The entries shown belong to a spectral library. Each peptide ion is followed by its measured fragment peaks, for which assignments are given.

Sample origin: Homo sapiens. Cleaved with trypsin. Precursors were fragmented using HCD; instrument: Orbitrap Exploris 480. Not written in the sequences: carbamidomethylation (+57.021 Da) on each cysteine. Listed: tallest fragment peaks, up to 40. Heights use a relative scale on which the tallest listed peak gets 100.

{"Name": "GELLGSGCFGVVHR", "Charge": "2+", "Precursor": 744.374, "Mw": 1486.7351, "mz": [159.076, 175.119, 182.082, 187.072, 217.138, 226.365, 253.129, 300.156, 312.181, 329.147, 411.248, 423.691, 424.193, 487.722, 488.222, 518.235, 536.729, 544.744, 545.240, 567.338, 572.243, 580.260, 580.761, 647.278, 715.405, 718.316, 746.414, 846.375, 931.455, 932.462, 974.435, 975.433, 1018.499, 1019.492, 1075.515, 1076.514, 1089.476, 1118.565, 1160.519, 1189.594], "int": [13, 20, 9, 38, 11, 76, 24, 43, 11, 13, 13, 17, 18, 17, 24, 13, 13, 11, 39, 11, 10, 13, 42, 17, 10, 26, 11, 29, 15, 23, 9, 10, 12, 21, 37, 100, 11, 10, 9, 27], "ion": ["a2", "y1", "", "b2", "", "", "", "b3", "y2", "", "y3", "", "", "", "", "", "", "", "", "y5", "", "", "", "", "", "", "", "", "y8", "", "", "", "y9", "", "y10", "", "", "", "", ""]}
Reliability: firm

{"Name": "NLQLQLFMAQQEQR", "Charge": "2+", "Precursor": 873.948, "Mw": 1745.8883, "mz": [159.077, 175.119, 183.150, 200.140, 217.134, 226.365, 228.134, 242.151, 244.166, 245.129, 258.144, 311.174, 319.141, 320.124, 356.195, 358.213, 516.284, 567.283, 597.295, 623.827, 645.377, 745.887, 759.376, 823.397, 831.484, 857.463, 890.417, 937.440, 999.487, 1016.541, 1036.509, 1037.488, 1099.574, 1133.560, 1150.573, 1246.643, 1278.633, 1391.718, 1393.716, 1490.767], "int": [5, 4, 4, 7, 14, 15, 4, 4, 5, 35, 4, 4, 4, 9, 7, 17, 4, 7, 4, 6, 10, 8, 5, 14, 8, 5, 6, 8, 7, 4, 4, 12, 4, 100, 8, 11, 7, 6, 6, 19], "ion": ["", "y1", "", "a2", "", "", "b2", "int. LQ", "", "", "", "", "", "", "b3", "", "", "", "", "", "", "", "y6", "", "", "", "y7", "", "", "", "", "y8", "", "", "y9", "", "y10", "y11", "", ""]}
Reliability: firm

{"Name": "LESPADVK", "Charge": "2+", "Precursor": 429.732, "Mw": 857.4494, "mz": [101.071, 102.055, 110.071, 129.102, 133.043, 136.076, 143.118, 145.097, 147.113, 173.092, 175.119, 215.140, 226.355, 243.134, 246.182, 257.653, 258.154, 265.157, 284.125, 288.204, 299.138, 371.156, 377.159, 392.169, 398.174, 398.669, 399.172, 407.175, 420.182, 432.255, 499.288, 514.299, 515.303, 529.306, 585.337, 586.339, 616.331, 684.406, 685.408, 745.375], "int": [8, 8, 9, 23, 9, 9, 8, 37, 17, 33, 32, 38, 18, 21, 20, 9, 12, 9, 10, 17, 12, 13, 38, 10, 26, 21, 35, 100, 22, 10, 9, 17, 23, 38, 14, 29, 38, 10, 37, 16], "ion": ["", "imm E", "", "y1-H2O", "", "", "", "", "y1", "", "", "a2", "", "b2", "y2", "", "", "", "int. PAD", "", "", "int. SPAD", "", "", "", "", "", "", "", "", "", "", "", "", "", "", "y6", "", "", "y7"]}
Reliability: firm

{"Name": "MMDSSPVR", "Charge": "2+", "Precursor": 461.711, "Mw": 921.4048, "mz": [101.071, 102.055, 104.053, 110.071, 129.103, 130.087, 136.076, 142.069, 147.113, 175.119, 187.090, 201.124, 213.087, 223.157, 226.365, 229.119, 230.118, 235.094, 246.183, 251.151, 253.094, 263.089, 291.144, 329.194, 347.686, 366.179, 404.251, 444.221, 452.216, 458.273, 479.263, 533.295, 545.307, 581.281, 594.290, 660.333, 664.333, 694.363, 695.375, 791.374], "int": [5, 4, 37, 23, 10, 8, 8, 4, 14, 14, 18, 47, 4, 4, 35, 26, 4, 15, 3, 12, 13, 4, 44, 100, 26, 7, 9, 18, 9, 4, 3, 7, 16, 37, 12, 36, 10, 20, 6, 20], "ion": ["", "", "imm M", "", "", "", "", "", "", "y1", "", "", "", "", "", "", "", "a2", "", "", "", "b2", "", "", "", "", "", "", "", "y4", "", "", "y5", "", "", "y6", "", "", "", "y7"]}
Reliability: firm